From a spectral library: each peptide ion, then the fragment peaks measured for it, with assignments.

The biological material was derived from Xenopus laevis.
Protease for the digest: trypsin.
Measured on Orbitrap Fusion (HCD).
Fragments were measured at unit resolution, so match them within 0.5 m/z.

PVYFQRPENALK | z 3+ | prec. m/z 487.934
129.1 54 y1-H2O
130.1 39
136.1 29 Y immonium
147.0 46 y1
169.1 100 a2
197.1 30 b2
209.1 14
233.3 12
235.2 9
260.1 21 y2
261.0 10
283.2 12
322.1 10
335.2 13
429.0 16
468.2 14
481.4 11
482.3 16
503.7 18
551.6 17 y9²⁺
559.3 23
566.4 15 b9²⁺
574.2 17 y5
594.9 13
633.4 80 y10²⁺
634.3 17
659.3 17
669.2 20
675.8 15
682.9 44 y11²⁺
772.3 14
773.3 9
843.3 10
863.2 11
935.3 11
978.3 18
1006.3 28
1091.4 19
1105.4 10
1119.4 21
Probability: 0.99